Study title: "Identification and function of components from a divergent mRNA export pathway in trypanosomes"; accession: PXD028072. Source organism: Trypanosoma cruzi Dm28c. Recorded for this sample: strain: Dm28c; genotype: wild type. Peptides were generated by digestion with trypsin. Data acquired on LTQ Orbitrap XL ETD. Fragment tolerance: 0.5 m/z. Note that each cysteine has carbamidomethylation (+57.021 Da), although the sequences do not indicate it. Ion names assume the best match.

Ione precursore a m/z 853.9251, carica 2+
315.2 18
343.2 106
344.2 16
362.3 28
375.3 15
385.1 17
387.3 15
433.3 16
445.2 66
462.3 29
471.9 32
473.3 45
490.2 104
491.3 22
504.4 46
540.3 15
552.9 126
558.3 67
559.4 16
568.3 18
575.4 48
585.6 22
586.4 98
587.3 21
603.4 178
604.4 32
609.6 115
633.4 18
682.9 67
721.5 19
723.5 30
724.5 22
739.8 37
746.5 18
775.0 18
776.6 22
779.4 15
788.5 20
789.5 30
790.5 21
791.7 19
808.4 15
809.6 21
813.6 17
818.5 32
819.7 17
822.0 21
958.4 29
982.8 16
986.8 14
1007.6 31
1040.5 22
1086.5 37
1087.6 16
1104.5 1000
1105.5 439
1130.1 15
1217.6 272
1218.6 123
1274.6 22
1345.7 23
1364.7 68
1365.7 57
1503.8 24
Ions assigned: 362.3 is y4 | 1007.6 is y10 | 1104.5 is y11 +P | 552.9 is y11++ | 1217.6 is y12 +L | 609.6 is y12++ | 1364.7 is y13 +F | 682.9 is y13++ | 343.2 is b3 +DNL | 490.2 is b4 +F | 603.4 is b5 +L | 1274.6 is b11 | 1345.7 is b12 +A | 1503.8 is b14 +GT | 1086.5 is y11-H2O | 473.3 is b4-NH3 | 586.4 is b5-NH3 | 462.3 is a4 | 575.4 is a5 | 491.3 is b4 iso1 | 587.3 is b5-NH3 iso1 | 604.4 is b5 iso1 | 1105.5 is y11 iso1 | 1218.6 is y12 iso1 | 1365.7 is y13 iso1
Best candidate: DNLFLPNM[Oxidation]LEAAGTGK, 99%
Chemical formula: C74H119N19O25S
Calculated monoisotopic mass: 1705.8345 Da
Bond coverage: 7 of 15
Protein: NAD(P)-dependent steroid dehydrogenase protein (TCDM_09280, V5BEU6)
Taxon: Trypanosoma cruzi
Precursor neutral mass: 1705.836 Da
Residues the ladder does not order: D1-L3, N7-A11, G13-T14, G15-K16